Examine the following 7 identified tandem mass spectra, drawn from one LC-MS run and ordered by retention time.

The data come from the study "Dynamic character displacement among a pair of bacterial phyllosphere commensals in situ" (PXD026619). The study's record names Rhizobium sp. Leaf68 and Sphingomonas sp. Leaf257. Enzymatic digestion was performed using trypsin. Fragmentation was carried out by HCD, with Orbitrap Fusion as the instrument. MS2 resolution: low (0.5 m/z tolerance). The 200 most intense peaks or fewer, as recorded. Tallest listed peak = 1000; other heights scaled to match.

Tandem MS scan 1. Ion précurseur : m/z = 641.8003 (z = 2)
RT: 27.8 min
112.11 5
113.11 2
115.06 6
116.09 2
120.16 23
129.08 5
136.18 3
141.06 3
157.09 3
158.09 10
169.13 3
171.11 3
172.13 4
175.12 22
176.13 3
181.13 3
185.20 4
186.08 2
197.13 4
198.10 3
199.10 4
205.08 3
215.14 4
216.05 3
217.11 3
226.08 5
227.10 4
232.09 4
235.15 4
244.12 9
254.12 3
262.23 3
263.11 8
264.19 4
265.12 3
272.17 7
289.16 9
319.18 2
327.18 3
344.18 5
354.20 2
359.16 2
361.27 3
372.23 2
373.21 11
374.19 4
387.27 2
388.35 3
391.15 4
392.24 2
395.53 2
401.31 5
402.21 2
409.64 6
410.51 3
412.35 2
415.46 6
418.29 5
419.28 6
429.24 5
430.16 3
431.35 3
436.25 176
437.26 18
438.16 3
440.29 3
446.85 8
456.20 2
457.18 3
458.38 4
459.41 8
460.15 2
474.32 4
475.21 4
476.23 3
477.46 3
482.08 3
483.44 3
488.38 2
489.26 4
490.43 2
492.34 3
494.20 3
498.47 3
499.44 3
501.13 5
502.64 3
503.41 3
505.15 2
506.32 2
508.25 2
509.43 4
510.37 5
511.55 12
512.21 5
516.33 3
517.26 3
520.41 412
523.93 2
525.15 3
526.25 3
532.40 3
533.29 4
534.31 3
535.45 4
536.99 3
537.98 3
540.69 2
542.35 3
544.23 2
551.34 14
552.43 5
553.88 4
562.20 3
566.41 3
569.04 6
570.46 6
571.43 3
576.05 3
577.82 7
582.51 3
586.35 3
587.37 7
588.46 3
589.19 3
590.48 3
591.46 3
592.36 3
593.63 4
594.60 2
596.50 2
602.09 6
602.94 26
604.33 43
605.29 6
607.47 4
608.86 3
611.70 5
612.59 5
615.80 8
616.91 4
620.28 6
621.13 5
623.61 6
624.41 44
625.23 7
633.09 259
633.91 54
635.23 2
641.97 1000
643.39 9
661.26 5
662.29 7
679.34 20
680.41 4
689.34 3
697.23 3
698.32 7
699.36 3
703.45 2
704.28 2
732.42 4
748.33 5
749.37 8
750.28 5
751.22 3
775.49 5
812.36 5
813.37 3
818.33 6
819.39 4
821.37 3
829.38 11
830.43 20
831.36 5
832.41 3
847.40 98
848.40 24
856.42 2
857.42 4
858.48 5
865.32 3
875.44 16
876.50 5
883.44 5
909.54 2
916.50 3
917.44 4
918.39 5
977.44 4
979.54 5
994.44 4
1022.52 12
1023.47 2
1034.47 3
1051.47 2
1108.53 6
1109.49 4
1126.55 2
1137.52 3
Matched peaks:
m/z 175.12: y1 +R
m/z 289.16: y3 +GG
m/z 436.25: y4 +F
m/z 551.34: y5 +D
m/z 679.34: y6 +Q
m/z 520.41: y9++ +FGR
m/z 244.12: b2 +QD
m/z 604.33: b5 +FGR
m/z 847.40: b7 +QD
m/z 158.09: y1-NH3
m/z 875.44: y8-NH3
m/z 1022.52: y9-NH3
m/z 373.21: b3-H2O
m/z 829.38: b7-H2O
m/z 830.43: b7-NH3
m/z 633.09: prec-H2O++
m/z 120.16: imm F
m/z 437.26: y4 isotope
m/z 552.43: y5 isotope
m/z 605.29: b5 isotope
m/z 680.41: y6 isotope
m/z 831.36: b7-NH3 isotope
m/z 848.40: b7 isotope
m/z 876.50: y8-NH3 isotope
m/z 1023.47: y9-NH3 isotope
Suggested sequence: QDFGRQDFGGR
Assignment confidence: 0.99
Alternative assignments: none in contention
Mass error: +0.8 ppm
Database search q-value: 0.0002
Order not fixed by the main ion series: Q1-D2, F3-R5

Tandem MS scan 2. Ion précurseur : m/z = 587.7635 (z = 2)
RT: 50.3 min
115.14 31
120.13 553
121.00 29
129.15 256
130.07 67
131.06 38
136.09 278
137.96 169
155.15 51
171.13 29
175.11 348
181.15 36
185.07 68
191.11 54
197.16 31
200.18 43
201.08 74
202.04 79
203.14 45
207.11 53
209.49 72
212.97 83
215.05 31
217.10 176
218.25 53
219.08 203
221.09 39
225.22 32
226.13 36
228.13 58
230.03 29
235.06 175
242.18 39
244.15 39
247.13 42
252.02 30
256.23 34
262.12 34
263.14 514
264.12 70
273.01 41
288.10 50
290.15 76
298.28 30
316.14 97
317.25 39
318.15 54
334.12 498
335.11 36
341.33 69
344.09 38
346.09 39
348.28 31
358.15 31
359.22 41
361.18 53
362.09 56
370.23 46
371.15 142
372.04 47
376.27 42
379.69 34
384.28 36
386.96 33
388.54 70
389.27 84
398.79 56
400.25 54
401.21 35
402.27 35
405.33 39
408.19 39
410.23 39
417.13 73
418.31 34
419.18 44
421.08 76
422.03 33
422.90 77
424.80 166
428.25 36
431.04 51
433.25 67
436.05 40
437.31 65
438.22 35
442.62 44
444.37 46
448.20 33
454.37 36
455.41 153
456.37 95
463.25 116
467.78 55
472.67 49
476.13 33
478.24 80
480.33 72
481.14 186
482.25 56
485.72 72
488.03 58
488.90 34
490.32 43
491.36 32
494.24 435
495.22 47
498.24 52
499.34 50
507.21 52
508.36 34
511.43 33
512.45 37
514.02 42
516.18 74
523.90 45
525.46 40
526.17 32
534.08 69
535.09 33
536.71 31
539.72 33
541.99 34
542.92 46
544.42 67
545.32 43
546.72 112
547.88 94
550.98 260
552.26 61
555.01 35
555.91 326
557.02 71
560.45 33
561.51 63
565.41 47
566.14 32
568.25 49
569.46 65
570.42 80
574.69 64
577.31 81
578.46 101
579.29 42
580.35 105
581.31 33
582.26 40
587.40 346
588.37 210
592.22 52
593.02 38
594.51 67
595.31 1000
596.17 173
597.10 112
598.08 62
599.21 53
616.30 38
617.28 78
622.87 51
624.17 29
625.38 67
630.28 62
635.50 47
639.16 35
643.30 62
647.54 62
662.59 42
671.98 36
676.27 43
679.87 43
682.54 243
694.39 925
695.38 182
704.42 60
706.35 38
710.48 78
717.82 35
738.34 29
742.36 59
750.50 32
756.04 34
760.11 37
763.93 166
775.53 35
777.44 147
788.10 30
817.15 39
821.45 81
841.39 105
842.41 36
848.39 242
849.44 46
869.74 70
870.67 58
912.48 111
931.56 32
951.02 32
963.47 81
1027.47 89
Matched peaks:
m/z 175.11: y1 +R
m/z 290.15: y2 +D
m/z 437.31: y3 +F
m/z 494.24: y4 +G
m/z 595.31: y5 +T
m/z 694.39: y6 +V
m/z 841.39: y7 +M[+15.9949]
m/z 912.48: y8 +A
m/z 1027.47: y9 +D
m/z 263.14: b2 +FD
m/z 334.12: b3 +A
m/z 481.14: b4 +M[+15.9949]
m/z 580.35: b5 +V
m/z 738.34: b7 +TG
m/z 577.31: y5-H2O
m/z 316.14: b3-H2O
m/z 463.25: b4-H2O
m/z 235.06: a2
m/z 482.25: b4 isotope
m/z 495.22: y4 isotope
m/z 581.31: b5 isotope
m/z 596.17: y5 isotope
m/z 695.38: y6 isotope
m/z 842.41: y7 isotope
Suggested sequence: FDAM[+15.9949]VTGFDR
Assignment confidence: 0.99
Alternative assignments: none in contention
Mass error: -0.0 ppm
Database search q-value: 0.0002
Order not fixed by the main ion series: none

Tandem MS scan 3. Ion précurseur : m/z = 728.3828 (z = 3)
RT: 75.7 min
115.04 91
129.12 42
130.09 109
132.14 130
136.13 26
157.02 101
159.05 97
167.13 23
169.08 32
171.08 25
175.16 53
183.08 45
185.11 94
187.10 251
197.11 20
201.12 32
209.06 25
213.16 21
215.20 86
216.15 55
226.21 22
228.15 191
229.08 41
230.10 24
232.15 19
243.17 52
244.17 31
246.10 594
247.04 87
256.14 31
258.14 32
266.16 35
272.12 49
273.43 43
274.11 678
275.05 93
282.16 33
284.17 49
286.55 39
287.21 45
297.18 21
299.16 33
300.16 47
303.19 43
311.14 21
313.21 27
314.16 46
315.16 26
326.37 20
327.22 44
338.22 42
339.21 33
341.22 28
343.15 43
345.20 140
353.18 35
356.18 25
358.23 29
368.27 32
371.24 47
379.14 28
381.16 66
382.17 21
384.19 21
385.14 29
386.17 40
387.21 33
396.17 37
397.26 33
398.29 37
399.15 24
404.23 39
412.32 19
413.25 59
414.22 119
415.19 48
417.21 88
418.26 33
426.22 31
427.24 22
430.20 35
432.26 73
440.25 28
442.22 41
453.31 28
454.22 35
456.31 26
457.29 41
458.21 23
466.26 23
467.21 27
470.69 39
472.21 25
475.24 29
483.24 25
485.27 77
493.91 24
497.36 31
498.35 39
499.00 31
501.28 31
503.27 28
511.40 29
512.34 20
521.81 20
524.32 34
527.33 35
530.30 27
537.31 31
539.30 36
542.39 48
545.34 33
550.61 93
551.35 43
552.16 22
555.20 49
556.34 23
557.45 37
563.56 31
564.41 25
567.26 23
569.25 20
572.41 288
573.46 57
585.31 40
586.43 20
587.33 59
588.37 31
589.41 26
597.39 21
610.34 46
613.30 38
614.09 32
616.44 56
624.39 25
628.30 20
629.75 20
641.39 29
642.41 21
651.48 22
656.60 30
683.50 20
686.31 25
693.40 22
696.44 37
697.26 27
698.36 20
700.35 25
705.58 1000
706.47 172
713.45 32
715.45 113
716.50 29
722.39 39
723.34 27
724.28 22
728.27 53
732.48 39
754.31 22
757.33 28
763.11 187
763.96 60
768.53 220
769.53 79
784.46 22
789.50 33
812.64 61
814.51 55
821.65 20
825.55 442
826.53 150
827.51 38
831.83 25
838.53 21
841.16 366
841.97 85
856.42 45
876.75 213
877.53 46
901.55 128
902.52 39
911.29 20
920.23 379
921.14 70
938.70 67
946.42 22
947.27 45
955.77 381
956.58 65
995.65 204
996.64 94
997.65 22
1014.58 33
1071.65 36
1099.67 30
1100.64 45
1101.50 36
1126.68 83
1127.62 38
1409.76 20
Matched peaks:
m/z 175.16: y1 +R
m/z 572.41: y5
m/z 768.53: y7 +PV
m/z 825.55: y8 +G
m/z 938.70: y9 +I
m/z 995.65: y10 +G
m/z 1126.68: y11 +M
m/z 705.58: y14++ +PSV
m/z 763.11: y15++ +D
m/z 841.16: y17++ +GV
m/z 876.75: y18++ +A
m/z 920.23: y19++ +S
m/z 955.77: y20++ +A
m/z 274.11: b2 +SW
m/z 345.20: b3 +A
m/z 432.26: b4 +S
m/z 503.27: b5 +A
m/z 414.22: b4-H2O
m/z 246.10: a2
m/z 159.05: imm W
m/z 573.46: y5 isotope
m/z 769.53: y7 isotope
m/z 826.53: y8 isotope
m/z 996.64: y10 isotope
m/z 1127.62: y11 isotope
Suggested sequence: SWASAGVDPSVMGIGPVPATKR
Assignment confidence: 0.99
Alternative assignments: none in contention
Mass error: +2.8 ppm
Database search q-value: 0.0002
Order not fixed by the main ion series: S1-W2, G6-V7, P9-V11, P16-V17, P18-K21

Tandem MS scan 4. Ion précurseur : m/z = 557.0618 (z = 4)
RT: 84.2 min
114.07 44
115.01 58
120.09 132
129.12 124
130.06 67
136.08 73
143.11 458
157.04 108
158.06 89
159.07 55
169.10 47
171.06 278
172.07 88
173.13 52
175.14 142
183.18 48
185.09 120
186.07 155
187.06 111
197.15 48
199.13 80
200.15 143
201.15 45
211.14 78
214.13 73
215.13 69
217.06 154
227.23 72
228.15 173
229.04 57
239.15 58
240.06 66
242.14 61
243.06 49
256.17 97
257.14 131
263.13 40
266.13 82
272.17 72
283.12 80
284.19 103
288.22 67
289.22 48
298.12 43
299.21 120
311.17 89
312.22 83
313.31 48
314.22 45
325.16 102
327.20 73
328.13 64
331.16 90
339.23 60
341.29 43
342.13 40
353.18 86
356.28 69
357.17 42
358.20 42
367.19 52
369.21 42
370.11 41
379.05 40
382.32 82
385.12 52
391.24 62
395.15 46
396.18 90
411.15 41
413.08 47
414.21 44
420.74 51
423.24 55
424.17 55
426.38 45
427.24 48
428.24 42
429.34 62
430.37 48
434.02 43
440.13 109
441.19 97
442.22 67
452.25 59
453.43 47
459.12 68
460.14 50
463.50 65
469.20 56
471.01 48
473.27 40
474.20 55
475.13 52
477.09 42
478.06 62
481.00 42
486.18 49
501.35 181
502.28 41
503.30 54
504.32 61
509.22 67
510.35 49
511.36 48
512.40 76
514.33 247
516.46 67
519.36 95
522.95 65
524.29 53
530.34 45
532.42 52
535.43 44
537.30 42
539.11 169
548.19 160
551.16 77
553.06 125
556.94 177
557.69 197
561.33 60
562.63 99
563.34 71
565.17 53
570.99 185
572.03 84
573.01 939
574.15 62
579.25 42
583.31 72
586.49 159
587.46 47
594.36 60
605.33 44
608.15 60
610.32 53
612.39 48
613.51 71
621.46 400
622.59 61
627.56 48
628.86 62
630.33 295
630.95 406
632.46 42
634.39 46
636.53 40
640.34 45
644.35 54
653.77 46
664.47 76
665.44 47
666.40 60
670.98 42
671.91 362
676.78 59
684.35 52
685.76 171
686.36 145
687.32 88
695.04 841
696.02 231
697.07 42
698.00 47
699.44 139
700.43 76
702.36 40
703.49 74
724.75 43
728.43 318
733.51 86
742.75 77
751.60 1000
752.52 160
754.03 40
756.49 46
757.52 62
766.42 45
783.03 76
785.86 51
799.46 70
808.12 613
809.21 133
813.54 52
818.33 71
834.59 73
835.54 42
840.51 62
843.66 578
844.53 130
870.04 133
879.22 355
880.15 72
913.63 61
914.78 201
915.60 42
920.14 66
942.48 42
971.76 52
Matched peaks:
m/z 175.14: y1 +R
m/z 391.24: y3 +SE
m/z 519.36: y4 +K
m/z 632.46: y5 +I
m/z 703.49: y6 +A
m/z 573.01: y10++
m/z 630.33: y11++ +D
m/z 695.04: y12++ +E
m/z 751.60: y13++ +I
m/z 808.12: y14++ +L
m/z 843.66: y15++ +A
m/z 879.22: y16++ +A
m/z 914.78: y17++ +A
m/z 171.06: b2 +GL
m/z 284.19: b3 +L
m/z 157.04: y1-H2O
m/z 621.46: y11-H2O++
m/z 266.13: b3-H2O
m/z 143.11: a2
m/z 256.17: a3
m/z 501.35: y4-H2O or y13+++
Suggested sequence: GLLNAAALIEDGRLDAIKSER
Assignment confidence: 0.99
Alternative assignments: none in contention
Mass error: +0.2 ppm
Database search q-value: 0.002
Order not fixed by the main ion series: G1-L2, G12-D15, S19-E20

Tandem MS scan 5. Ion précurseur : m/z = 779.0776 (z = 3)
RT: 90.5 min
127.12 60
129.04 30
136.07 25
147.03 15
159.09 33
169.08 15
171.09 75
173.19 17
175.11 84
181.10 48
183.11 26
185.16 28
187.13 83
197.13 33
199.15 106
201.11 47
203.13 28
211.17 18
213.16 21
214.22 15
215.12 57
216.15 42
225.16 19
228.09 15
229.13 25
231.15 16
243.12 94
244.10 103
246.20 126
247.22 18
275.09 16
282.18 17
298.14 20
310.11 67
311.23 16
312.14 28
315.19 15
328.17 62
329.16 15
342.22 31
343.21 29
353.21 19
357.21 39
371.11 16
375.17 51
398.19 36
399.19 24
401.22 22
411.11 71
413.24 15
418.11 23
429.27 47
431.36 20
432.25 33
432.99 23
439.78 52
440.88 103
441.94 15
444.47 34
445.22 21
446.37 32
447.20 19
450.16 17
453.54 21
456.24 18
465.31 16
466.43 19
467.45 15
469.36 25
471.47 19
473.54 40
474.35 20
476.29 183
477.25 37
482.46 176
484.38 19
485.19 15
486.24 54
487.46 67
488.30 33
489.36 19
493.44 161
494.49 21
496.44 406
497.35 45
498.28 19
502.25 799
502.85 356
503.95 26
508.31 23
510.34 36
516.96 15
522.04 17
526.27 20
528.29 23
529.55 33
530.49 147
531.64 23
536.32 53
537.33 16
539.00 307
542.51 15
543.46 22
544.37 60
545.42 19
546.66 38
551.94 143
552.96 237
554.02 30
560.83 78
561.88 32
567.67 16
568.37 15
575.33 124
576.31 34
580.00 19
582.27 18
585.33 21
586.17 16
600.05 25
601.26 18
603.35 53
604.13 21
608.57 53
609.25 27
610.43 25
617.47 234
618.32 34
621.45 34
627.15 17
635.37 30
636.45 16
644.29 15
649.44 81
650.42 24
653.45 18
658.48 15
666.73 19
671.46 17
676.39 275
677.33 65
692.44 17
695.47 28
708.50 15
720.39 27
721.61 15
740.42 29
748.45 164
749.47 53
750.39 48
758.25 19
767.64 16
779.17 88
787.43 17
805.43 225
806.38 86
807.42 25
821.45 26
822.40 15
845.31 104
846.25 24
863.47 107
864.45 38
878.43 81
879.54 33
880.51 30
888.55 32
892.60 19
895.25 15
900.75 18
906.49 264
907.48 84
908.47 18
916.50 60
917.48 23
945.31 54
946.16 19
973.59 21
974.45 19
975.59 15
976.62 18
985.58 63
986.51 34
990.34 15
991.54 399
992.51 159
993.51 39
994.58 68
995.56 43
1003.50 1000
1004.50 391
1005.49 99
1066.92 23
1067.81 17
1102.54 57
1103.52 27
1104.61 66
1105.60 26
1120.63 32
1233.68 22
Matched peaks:
m/z 175.11: y1 +R
m/z 246.20: y2 +A
m/z 375.17: y3 +E
m/z 476.29: y4 +T
m/z 575.33: y5 +V
m/z 676.39: y6 +T
m/z 805.43: y7 +E
m/z 906.49: y8 +T
m/z 1003.50: y9 +P
m/z 502.25: y9++
m/z 551.94: y10++ +V
m/z 171.09: b2 +LG
m/z 536.32: b5 +LDH
m/z 649.44: b6 +L
m/z 748.45: b7 +V
m/z 863.47: b8 +D
m/z 991.54: b9 +Q
m/z 496.44: b9++
m/z 1104.61: b10 +I
m/z 552.96: b10++
m/z 1233.68: b11 +E
m/z 617.47: b11++
m/z 357.21: y3-H2O
m/z 477.25: y4 isotope
m/z 537.33: b5 isotope
m/z 576.31: y5 isotope
m/z 650.42: b6 isotope
m/z 677.33: y6 isotope
m/z 749.47: b7 isotope
m/z 806.38: y7 isotope
m/z 864.45: b8 isotope
m/z 907.48: y8 isotope
m/z 992.51: b9 isotope
m/z 1004.50: y9 isotope
m/z 1105.60: b10 isotope
Suggested sequence: LGLDHLVDQIEVPTETVTEAR
Assignment confidence: 0.99
Alternative assignments: none in contention
Mass error: +1.8 ppm
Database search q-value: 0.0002
Order not fixed by the main ion series: L1-G2, L3-H5

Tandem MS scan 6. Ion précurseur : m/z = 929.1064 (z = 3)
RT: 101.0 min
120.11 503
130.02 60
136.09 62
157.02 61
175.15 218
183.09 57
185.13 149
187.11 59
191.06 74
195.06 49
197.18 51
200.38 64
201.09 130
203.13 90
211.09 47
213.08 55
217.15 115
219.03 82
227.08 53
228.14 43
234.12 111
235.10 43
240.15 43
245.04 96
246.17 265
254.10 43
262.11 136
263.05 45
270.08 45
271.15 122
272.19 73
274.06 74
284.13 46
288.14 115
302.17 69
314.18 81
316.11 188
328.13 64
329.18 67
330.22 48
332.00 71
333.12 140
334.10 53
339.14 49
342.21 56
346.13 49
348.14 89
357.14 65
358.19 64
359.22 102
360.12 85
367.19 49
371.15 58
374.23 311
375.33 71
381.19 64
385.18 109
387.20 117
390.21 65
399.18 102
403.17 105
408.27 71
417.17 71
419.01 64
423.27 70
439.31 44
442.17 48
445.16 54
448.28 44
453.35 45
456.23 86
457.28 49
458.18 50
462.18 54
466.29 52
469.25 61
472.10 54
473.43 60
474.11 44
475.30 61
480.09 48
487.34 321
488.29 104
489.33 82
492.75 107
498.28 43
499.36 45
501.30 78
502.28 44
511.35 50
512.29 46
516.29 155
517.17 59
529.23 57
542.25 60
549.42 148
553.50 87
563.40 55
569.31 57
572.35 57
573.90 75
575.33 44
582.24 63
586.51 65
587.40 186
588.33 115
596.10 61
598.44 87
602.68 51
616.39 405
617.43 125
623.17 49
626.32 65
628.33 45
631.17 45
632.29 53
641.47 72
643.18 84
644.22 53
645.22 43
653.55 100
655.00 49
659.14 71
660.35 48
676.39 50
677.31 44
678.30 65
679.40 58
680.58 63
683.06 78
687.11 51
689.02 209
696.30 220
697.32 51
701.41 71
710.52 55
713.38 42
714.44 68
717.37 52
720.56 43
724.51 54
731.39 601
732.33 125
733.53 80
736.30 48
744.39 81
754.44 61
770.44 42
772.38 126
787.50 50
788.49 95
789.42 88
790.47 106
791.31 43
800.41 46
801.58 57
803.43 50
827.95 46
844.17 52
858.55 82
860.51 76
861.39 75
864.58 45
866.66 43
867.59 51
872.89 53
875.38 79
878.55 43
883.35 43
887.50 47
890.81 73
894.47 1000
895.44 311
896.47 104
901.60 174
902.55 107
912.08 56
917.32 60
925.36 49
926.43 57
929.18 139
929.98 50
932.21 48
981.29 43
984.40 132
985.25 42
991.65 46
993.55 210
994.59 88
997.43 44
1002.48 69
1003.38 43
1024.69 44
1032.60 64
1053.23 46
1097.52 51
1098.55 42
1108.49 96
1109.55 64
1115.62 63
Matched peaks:
m/z 175.15: y1 +R
m/z 246.17: y2 +A
m/z 374.23: y3 +Q
m/z 487.34: y4 +L
m/z 616.39: y5 +E
m/z 731.39: y6 +D
m/z 894.47: y7 +Y
m/z 993.55: y8 +V
m/z 1108.49: y9 +D
m/z 185.13: b2 +LA
m/z 316.11: b3 +M
m/z 387.20: b4 +A
m/z 516.29: b5 +E
m/z 587.40: b6 +A
m/z 701.41: b8 +GG
m/z 772.38: b9 +A
m/z 1002.48: b11 +ET
m/z 1115.62: b12 +I
m/z 689.02: b14++ +NF
m/z 288.14: a3
m/z 359.22: a4
m/z 744.39: a9
m/z 120.11: imm F
m/z 136.09: imm Y
m/z 375.33: y3 isotope
m/z 488.29: y4 isotope
m/z 517.17: b5 isotope
m/z 617.43: y5 isotope
m/z 732.33: y6 isotope
m/z 895.44: y7 isotope
m/z 994.59: y8 isotope
m/z 1003.38: b11 isotope
m/z 1109.55: y9 isotope
Suggested sequence: LAMAEAGGAETINFAETDVYDELQAR
Assignment confidence: 0.99
Alternative assignments: none in contention
Mass error: +2.2 ppm
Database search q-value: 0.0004
Order not fixed by the main ion series: L1-A2, E10-T11, N13-F14, A15-T17

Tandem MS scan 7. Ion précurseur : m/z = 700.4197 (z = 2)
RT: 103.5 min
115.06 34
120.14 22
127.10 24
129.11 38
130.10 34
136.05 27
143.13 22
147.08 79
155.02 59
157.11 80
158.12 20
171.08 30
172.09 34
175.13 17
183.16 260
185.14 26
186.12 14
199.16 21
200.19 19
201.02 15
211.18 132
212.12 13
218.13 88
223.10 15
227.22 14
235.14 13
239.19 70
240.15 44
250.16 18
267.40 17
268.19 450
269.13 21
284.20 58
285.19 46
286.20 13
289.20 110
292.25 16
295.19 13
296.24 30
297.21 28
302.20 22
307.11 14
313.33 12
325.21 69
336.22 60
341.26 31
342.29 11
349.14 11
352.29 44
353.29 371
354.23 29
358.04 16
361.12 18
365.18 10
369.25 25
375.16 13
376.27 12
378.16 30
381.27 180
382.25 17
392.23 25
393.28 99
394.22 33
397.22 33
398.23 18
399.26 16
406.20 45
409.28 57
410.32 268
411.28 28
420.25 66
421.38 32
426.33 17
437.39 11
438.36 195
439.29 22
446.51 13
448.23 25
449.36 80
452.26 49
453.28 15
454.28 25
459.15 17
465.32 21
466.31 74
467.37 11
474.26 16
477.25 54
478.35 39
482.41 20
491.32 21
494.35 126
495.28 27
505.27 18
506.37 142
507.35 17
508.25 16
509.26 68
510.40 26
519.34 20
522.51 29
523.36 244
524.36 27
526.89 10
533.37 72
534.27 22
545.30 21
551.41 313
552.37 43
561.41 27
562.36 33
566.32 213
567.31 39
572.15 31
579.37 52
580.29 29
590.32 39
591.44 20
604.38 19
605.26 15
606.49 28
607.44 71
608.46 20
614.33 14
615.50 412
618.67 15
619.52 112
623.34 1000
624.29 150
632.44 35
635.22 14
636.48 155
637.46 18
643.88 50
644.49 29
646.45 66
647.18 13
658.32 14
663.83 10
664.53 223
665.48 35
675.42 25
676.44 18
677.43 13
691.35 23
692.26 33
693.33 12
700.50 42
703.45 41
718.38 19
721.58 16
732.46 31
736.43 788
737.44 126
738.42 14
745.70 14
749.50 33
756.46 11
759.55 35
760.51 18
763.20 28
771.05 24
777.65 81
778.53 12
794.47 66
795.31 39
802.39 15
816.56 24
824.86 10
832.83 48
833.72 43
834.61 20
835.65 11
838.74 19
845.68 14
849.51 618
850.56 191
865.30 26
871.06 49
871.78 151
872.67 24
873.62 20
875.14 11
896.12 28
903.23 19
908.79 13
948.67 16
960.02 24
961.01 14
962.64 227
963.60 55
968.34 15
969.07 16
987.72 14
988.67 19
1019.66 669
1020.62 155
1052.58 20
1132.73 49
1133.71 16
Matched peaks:
m/z 147.08: y1 +K
m/z 218.13: y2 +A
m/z 289.20: y3 +A
m/z 452.26: y4 +Y
m/z 509.26: y5 +G
m/z 566.32: y6 +G
m/z 623.34: y7 +G
m/z 736.43: y8 +L
m/z 849.51: y9 +L
m/z 962.64: y10 +L
m/z 1019.66: y11 +G
m/z 1132.73: y12 +L
m/z 615.50: y13++ +P
m/z 171.08: b2 +LG
m/z 268.19: b3 +P
m/z 381.27: b4 +L
m/z 438.36: b5 +G
m/z 551.41: b6 +L
m/z 664.53: b7 +L
m/z 777.65: b8 +L
m/z 129.11: y1-H2O
m/z 491.32: y5-H2O
m/z 420.25: b5-H2O
m/z 533.37: b6-H2O
m/z 646.45: b7-H2O
m/z 759.55: b8-H2O
m/z 816.56: b9-H2O
m/z 143.13: a2
m/z 353.29: a4
m/z 410.32: a5
m/z 523.36: a6
m/z 636.48: a7
m/z 136.05: imm Y
m/z 382.25: b4 isotope
m/z 439.29: b5 isotope
m/z 453.28: y4 isotope
m/z 534.27: b6-H2O isotope
m/z 552.37: b6 isotope
m/z 567.31: y6 isotope
m/z 624.29: y7 isotope
m/z 665.48: b7 isotope
m/z 737.44: y8 isotope
m/z 760.51: b8-H2O isotope
m/z 778.53: b8 isotope
m/z 850.56: y9 isotope
m/z 963.60: y10 isotope
m/z 1020.62: y11 isotope
m/z 1133.71: y12 isotope
Suggested sequence: LGPLGLLLGGGYAAK
Assignment confidence: 0.99
Alternative assignments: none in contention
Mass error: +1.0 ppm
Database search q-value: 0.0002
Order not fixed by the main ion series: L1-G2